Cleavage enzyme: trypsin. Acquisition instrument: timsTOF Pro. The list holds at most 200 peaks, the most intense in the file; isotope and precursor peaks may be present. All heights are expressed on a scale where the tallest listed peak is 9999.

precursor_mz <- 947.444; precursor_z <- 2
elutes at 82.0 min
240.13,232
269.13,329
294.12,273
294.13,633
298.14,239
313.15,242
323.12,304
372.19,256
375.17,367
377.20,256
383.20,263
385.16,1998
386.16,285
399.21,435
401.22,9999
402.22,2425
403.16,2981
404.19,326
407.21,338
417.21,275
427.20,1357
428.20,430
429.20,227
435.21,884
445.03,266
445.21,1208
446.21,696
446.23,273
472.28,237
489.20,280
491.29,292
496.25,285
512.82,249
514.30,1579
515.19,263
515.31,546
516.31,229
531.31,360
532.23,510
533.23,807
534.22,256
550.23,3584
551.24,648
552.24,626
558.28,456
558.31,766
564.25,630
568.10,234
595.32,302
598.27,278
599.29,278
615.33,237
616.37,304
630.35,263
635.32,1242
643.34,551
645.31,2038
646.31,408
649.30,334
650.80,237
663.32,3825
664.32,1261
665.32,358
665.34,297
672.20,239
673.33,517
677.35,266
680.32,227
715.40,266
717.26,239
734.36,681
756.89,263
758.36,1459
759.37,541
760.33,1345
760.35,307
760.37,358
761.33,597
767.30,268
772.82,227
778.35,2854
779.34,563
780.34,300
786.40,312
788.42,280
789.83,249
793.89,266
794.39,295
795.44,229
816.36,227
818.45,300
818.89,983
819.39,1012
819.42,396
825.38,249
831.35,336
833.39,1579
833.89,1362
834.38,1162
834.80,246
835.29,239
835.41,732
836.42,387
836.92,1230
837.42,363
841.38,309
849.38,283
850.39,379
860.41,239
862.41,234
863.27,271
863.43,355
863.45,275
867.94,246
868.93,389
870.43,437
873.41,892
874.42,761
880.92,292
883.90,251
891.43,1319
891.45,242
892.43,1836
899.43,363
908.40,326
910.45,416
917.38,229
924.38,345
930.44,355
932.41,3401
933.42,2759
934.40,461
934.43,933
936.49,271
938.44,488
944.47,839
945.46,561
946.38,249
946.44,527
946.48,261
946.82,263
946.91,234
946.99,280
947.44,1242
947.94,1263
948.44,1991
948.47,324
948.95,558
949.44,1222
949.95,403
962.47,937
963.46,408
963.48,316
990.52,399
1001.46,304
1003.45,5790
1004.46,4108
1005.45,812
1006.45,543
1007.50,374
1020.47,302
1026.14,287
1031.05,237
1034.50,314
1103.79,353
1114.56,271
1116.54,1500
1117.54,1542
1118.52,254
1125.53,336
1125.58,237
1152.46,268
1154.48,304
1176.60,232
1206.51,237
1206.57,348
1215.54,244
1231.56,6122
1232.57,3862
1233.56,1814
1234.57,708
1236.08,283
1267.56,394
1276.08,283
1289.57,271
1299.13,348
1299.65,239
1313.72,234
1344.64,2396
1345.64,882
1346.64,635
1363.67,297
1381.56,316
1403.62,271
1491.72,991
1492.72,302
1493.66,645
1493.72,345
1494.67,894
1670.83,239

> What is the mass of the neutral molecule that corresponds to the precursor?
With 1.00728 as the proton mass, (m/z − 1.00728) × 2 = 1892.873 Da.

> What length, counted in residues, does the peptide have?
Residues: 15.

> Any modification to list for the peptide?
Yes, specifically propionamide on C3 and propionamide on C9.

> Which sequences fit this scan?
EVC(+71.04)FIDIAC(+71.04)DEIPER (confident)

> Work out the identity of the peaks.
mz,ion
401.22,y_3
514.30,y_4
643.34,y_5
758.36,y_6
932.41,y_7
1003.45,y_8
1116.54,y_9
1231.56,y_10
1344.64,y_11
1491.72,y_12
833.39,y_13 2+
403.16,b_3
550.23,b_4
663.32,b_5
778.35,b_6
891.43,b_7
962.47,b_8
1493.66,b_12
383.20,y_3-H2O
385.16,b_3-H2O
532.23,b_4-H2O
645.31,b_5-H2O
760.33,b_6-H2O
873.41,b_7-H2O
944.47,b_8-H2O
1118.52,b_9-H2O
375.17,a_3
635.32,a_5
863.43,a_7
938.44,p-H2O 2+
947.44,p 2+
386.16,b_3-H2O iso1
402.22,y_3 iso1
551.24,b_4 iso1
646.31,b_5-H2O iso1
664.32,b_5 iso1
665.32,b_5 iso2
759.37,y_6 iso1
760.37,y_6 iso2
761.33,b_6-H2O iso1
833.89,y_13 2+ iso1
834.38,y_13 2+ iso2
933.42,y_7 iso1
934.43,y_7 iso2
945.46,b_8-H2O iso1
947.94,p 2+ iso1
948.44,p 2+ iso2
948.95,p 2+ iso3
1004.46,y_8 iso1
1117.54,y_9 iso1
1232.57,y_10 iso1
1233.56,y_10 iso2
1234.57,y_10 iso3
1345.64,y_11 iso1
1346.64,y_11 iso2
1492.72,y_12 iso1
1493.72,y_12 iso2
1494.67,b_12 iso1

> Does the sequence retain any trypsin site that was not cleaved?
None were missed.

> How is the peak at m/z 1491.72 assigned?
What appears at m/z 1491.72 is y_12, namely the last 12 residues (FIDIACDEIPER), charge 1+.